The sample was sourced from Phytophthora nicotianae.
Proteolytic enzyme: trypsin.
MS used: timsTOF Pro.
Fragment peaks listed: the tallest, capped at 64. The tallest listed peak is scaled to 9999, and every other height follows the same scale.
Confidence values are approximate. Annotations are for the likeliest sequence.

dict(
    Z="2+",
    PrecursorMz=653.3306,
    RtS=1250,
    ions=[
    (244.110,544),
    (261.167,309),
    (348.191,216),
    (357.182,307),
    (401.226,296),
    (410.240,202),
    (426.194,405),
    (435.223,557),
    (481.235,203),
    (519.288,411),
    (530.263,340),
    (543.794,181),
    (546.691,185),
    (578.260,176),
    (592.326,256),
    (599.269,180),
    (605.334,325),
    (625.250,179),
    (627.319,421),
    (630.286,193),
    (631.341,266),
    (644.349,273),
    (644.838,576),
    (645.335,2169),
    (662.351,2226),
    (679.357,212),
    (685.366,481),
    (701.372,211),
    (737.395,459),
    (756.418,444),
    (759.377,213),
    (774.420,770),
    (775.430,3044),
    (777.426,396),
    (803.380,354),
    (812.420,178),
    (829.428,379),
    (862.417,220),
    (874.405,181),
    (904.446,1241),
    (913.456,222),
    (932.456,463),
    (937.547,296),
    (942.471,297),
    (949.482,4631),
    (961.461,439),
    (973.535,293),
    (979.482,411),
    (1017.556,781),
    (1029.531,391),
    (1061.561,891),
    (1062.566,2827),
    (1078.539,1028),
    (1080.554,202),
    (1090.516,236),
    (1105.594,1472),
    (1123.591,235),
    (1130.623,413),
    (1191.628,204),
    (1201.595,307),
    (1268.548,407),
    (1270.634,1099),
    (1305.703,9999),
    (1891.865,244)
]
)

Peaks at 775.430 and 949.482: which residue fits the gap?
The separation is 174.052, consistent with cysteine (C) with propionamide at residue mass 174.046.

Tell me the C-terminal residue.
K = lysine.

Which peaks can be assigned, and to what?
348.191: y3 | 357.182: b3 | 401.226: internal LC(pam)I | 435.223: y4 | 662.351: y6 | 775.430: y7 | 932.456: y8-17 | 949.482: y8 | 1062.566: y9

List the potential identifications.
NELC(pam)INISSNK [very likely]

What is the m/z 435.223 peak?
You are looking at y4 at m/z 435.223, which corresponds to the last 4 residues (SSNK), charge 1+.

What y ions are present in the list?
y3, y4, y6, y7, y8 and y9.

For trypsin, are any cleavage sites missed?
No.